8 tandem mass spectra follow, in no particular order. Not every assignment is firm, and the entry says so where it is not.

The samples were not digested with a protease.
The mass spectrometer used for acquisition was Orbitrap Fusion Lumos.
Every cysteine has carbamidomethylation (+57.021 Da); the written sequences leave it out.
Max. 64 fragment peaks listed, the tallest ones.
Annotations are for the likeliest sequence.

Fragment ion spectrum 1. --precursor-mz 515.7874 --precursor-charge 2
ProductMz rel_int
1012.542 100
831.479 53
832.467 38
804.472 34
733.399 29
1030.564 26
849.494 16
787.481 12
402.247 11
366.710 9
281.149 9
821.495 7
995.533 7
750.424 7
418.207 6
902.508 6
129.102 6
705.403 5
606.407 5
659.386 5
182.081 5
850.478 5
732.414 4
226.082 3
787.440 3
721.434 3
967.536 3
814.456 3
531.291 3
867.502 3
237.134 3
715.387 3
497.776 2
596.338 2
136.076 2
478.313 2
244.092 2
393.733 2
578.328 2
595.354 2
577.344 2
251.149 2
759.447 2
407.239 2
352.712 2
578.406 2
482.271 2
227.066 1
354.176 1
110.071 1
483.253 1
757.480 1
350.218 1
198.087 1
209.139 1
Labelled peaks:
182.081,y1+
281.149,y2+
418.207,y3+
531.291,y4+
659.386,y5+
787.481,y6+
902.508,y7+
244.092,b2+
750.424,b6+
849.494,b7+
226.082,b2-H2O+
227.066,b2-NH3+
354.176,b3-H2O+
482.271,b4-H2O+
483.253,b4-NH3+
595.354,b5-H2O+
596.338,b5-NH3+
732.414,b6-H2O+
733.399,b6-NH3+
366.710,b6-H2O++
831.479,b7-H2O+
832.467,b7-NH3+
821.495,a7+
1030.564,prec+
209.139,internal HV-CO
237.134,internal HV
251.149,internal IH
350.218,internal IHV
478.313,internal KIHV
110.071,H immonium
136.076,Y immonium
Sequence: QDKKIHVY (very strong, 99%)

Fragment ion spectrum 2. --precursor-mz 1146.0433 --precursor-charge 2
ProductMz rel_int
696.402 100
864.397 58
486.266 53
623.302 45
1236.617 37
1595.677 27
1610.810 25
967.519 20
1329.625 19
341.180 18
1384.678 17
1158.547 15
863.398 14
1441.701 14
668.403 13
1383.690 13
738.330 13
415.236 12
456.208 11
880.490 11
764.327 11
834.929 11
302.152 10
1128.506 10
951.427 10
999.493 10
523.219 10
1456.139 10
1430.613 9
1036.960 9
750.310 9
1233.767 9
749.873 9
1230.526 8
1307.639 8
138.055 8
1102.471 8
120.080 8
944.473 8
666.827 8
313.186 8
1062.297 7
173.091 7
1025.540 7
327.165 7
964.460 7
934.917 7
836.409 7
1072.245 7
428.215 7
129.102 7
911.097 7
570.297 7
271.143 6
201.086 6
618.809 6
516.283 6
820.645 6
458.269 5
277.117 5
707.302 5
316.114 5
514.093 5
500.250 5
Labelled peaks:
1595.677,y16+
486.266,b4+
696.402,b6+
880.490,b8+
967.519,b9+
1236.617,b12+
618.809,b12++
1383.690,b13+
1610.810,b16+
277.117,y2-H2O+
458.269,a4+
668.403,a6+
316.114,internal GEE
120.080,F immonium
Sequence: RSLEPLPSSGPDFGGLGEEAEF (strong, 90%)

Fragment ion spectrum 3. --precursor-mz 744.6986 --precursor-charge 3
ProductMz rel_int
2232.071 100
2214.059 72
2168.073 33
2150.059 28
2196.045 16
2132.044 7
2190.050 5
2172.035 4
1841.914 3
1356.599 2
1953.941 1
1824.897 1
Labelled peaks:
1841.914,y14+
1356.599,b11+
1953.941,b15+
1824.897,y14-NH3+
2232.071,prec+
Sequence: KM(+15.99)DSRGEHRQDRRERPY (weak, 60%)

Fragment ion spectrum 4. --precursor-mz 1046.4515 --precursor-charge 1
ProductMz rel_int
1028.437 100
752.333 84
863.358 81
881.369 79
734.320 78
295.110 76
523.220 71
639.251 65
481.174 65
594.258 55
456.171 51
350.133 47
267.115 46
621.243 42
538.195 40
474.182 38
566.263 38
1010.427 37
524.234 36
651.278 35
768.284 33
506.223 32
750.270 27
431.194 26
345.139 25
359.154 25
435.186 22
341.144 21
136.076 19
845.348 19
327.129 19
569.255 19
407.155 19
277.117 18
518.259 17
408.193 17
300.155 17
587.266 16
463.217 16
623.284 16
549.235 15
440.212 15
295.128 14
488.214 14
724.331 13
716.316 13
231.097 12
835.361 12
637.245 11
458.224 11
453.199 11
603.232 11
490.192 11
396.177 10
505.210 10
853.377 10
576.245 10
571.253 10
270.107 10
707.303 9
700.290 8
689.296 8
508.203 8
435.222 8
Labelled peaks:
295.128,y2+
396.177,y3+
453.199,y4+
524.234,y5+
295.110,b2+
408.193,b3+
523.220,b4+
594.258,b5+
651.278,b6+
752.333,b7+
881.369,b8+
277.117,y2-H2O+
435.186,y4-H2O+
506.223,y5-H2O+
621.243,y6-H2O+
505.210,b4-H2O+
576.245,b5-H2O+
734.320,b7-H2O+
863.358,b8-H2O+
267.115,a2+
566.263,a5+
623.284,a6+
724.331,a7+
853.377,a8+
1028.437,prec-H2O+
231.097,internal TE
300.155,internal IDA
345.139,internal DAGT
359.154,internal AGTE
431.194,internal MIDA
136.076,Y immonium
Sequence: YMIDAGTEF (very strong, 99%)

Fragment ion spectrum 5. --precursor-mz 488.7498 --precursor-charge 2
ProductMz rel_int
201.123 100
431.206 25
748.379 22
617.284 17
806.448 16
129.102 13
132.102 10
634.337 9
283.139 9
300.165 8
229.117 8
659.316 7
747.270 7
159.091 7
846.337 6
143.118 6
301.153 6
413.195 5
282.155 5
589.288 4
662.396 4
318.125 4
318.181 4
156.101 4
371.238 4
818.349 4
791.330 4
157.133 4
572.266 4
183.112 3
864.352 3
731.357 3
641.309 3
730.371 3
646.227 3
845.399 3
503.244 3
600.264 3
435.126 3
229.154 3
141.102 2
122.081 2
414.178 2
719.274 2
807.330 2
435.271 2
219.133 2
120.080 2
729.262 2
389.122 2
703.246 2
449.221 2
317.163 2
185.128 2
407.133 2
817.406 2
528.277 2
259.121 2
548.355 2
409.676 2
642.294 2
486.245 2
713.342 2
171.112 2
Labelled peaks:
132.102,y1+
318.181,y2+
449.221,y3+
634.337,y5+
748.379,y6+
229.117,b2+
528.277,b5+
659.316,b6+
845.399,b7+
731.357,y6-NH3+
641.309,b6-H2O+
642.294,b6-NH3+
201.123,a2+
817.406,a7+
300.165,internal NGK
317.163,internal GKM
318.125,internal MW
431.206,internal NGKM
503.244,internal GKMW
159.091,W immonium
Sequence: DINGKMWL (very strong, 98%)

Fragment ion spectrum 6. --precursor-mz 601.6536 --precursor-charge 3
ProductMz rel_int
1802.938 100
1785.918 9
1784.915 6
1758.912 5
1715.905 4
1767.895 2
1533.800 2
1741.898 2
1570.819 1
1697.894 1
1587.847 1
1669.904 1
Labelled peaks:
1587.847,y13+
1697.894,b14+
1570.819,y13-NH3+
1533.800,b13-NH3+
1669.904,a14+
1802.938,prec+
Sequence: TNTKGKRRGTRYMFS (weak, 60%)

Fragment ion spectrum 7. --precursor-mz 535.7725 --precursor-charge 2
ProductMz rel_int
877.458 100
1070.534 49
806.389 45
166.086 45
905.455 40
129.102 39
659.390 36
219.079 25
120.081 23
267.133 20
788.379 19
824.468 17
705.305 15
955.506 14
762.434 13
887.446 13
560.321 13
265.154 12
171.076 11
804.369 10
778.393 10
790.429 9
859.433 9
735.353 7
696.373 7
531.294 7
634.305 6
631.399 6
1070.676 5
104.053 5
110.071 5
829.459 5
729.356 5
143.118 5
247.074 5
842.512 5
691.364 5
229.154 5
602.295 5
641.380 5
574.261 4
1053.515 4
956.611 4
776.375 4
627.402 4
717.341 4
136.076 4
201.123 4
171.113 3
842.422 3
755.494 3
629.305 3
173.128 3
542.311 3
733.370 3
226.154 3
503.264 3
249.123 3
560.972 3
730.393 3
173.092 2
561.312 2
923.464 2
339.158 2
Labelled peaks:
166.086,y1+
265.154,y2+
696.373,y6+
824.468,y7+
955.506,y8+
247.074,b2+
503.264,b4+
634.305,b5+
735.353,b6+
806.389,b7+
905.455,b8+
717.341,b6-H2O+
788.379,b7-H2O+
887.446,b8-H2O+
219.079,a2+
778.393,a7+
877.458,a8+
1070.534,prec+
104.053,M immonium
120.081,F immonium
Sequence: DMKKMTAVF (very strong, 99%)

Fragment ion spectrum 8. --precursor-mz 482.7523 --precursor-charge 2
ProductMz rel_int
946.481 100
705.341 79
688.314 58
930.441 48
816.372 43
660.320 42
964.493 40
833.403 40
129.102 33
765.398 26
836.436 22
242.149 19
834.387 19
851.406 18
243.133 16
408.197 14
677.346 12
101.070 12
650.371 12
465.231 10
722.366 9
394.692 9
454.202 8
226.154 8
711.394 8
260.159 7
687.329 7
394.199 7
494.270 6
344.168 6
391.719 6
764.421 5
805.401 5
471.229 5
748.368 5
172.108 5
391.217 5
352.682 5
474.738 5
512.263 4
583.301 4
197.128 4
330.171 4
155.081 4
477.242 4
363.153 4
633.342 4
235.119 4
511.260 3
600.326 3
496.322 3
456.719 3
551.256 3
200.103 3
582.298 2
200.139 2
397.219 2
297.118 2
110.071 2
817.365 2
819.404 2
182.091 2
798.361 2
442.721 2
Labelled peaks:
260.159,y2+
397.219,y3+
494.270,y4+
650.371,y5+
765.398,y6+
836.436,y7+
200.103,b2+
471.229,b4+
705.341,b6+
833.403,b7+
242.149,y2-H2O+
243.133,y2-NH3+
477.242,y4-NH3+
633.342,y5-NH3+
748.368,y6-NH3+
819.404,y7-NH3+
182.091,b2-H2O+
297.118,b3-H2O+
454.202,b4-NH3+
551.256,b5-NH3+
687.329,b6-H2O+
688.314,b6-NH3+
344.168,b6-H2O++
816.372,b7-NH3+
408.197,b7-H2O++
101.070,a1+
172.108,a2+
677.346,a6+
805.401,a7+
964.493,prec+
235.119,internal PH
391.217,internal RPH
110.071,H immonium
Sequence: QADRPHQL (very strong, 99%)